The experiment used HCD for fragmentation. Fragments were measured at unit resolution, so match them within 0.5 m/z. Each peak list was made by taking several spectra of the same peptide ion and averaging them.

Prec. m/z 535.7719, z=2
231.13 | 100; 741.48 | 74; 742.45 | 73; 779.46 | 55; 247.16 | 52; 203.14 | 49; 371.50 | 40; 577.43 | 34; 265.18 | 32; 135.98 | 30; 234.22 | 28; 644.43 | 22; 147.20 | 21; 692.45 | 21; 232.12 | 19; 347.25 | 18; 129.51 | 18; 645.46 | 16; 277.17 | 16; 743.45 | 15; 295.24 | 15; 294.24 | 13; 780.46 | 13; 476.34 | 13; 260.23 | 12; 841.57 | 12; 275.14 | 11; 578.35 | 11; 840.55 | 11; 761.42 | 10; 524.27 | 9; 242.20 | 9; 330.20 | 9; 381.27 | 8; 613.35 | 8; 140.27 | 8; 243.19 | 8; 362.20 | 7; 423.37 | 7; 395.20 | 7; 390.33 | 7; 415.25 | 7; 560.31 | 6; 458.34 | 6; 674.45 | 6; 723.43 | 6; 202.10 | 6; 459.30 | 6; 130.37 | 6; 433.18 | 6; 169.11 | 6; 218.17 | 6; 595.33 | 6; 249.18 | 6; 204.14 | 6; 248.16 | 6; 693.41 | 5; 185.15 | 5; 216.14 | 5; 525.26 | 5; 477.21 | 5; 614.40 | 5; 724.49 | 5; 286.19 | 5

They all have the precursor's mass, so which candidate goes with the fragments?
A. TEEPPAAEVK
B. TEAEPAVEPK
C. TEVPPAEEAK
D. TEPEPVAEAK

C, which is TEVPPAEEAK. Tally of matched b and y ions: 4 for A, 3 for B, 13 for C and 8 for D.

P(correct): 99%
Peak identities: 147.20 (y1) | 203.14 (a2) | 218.17 (y2) | 231.13 (b2) | 330.20 (b3) | 347.25 (y3) | 371.50 (y7^2) | 458.34 (y4-18) | 476.34 (y4) | 477.21 (y4 isotope) | 524.27 (b5) | 577.43 (b6-18) | 578.35 (b6-18 isotope) | 595.33 (b6) | 644.43 (y6) | 723.43 (y7-18) | 741.48 (y7) | 840.55 (y8)